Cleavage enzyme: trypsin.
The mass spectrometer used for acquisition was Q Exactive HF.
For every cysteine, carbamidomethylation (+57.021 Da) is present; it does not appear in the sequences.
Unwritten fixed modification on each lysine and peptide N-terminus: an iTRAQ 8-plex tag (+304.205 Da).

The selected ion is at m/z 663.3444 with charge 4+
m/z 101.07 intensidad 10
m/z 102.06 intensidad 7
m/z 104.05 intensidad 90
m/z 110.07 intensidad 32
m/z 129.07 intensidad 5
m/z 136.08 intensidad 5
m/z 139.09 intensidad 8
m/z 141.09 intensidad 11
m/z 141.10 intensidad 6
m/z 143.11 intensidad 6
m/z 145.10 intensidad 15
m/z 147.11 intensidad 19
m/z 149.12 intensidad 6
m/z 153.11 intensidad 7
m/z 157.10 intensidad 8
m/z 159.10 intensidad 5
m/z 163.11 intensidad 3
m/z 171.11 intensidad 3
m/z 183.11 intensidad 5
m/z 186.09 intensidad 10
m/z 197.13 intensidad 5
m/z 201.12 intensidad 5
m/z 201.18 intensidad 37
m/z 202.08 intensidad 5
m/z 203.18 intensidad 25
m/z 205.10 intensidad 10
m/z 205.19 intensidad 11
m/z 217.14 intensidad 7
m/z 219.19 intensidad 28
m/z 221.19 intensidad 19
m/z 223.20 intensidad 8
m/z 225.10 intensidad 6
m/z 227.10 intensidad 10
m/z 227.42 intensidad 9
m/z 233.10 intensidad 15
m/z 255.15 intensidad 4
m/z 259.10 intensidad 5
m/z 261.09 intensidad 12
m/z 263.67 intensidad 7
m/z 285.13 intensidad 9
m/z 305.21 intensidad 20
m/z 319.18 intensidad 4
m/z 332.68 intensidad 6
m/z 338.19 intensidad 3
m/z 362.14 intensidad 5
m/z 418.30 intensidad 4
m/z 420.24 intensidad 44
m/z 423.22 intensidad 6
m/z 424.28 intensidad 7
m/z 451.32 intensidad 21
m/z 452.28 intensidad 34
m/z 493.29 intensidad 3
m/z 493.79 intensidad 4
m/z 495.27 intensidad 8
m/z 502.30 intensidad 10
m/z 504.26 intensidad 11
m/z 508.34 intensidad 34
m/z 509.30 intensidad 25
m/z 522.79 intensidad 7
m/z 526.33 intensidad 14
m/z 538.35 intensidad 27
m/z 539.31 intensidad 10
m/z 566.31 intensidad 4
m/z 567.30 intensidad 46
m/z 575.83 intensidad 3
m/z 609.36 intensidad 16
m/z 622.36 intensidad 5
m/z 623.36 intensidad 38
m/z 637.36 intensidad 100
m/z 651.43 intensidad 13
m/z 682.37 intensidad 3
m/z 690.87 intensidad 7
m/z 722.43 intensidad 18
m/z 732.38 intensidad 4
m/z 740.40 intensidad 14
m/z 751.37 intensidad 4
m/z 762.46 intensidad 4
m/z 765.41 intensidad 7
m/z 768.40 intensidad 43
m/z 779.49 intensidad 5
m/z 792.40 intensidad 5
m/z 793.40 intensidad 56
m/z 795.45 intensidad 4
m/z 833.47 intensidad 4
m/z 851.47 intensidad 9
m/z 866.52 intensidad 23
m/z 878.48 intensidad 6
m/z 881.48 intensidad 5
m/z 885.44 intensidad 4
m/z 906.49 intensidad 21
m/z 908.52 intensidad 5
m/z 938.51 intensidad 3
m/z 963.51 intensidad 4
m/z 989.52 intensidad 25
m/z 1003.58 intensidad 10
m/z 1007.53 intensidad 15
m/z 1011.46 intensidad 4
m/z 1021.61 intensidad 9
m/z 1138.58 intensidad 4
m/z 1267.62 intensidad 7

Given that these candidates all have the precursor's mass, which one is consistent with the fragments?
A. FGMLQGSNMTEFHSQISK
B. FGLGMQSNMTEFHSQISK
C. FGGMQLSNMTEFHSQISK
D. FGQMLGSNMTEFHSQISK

Best fit: D
b and y ions matched in the spectrum: 14 for A, 12 for B, 12 for C and 16 for D.

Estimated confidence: 0.99
Annotation: y1 = 451.32, y2 = 538.35, y3 = 651.43, y4 = 779.49, y5 = 866.52, y6 = 1003.58, y6(2+) = 502.30, y7(2+) = 575.83, y9(2+) = 690.87, y13(2+) = 885.44, b1 = 452.28, b2 = 509.30, b3 = 637.36, b4 = 768.40, b5 = 881.48, b6 = 938.51, y4-17 = 762.46, y6-18(2+) = 493.29, y9-17(2+) = 682.37, b4-17 = 751.37, b7-18 = 1007.53, a1 = 424.28, a3 = 609.36, a4 = 740.40, GSN internal = 259.10, MTE internal = 362.14, imm(Q) = 101.07, imm(E) = 102.06, imm(M) = 104.05, imm(H) = 110.07, tag ion = 305.21, y6-18(2+) iso1 = 493.79
Apparently also in the isolation window: DFPELTMEVDGK, charge 3, m/z 663.69; its peaks: y2 = 508.34, b2 = 567.30, y3 = 623.36, y4 = 722.43, b4 = 793.40, y5 = 851.47, b5 = 906.49, b8 = 1267.62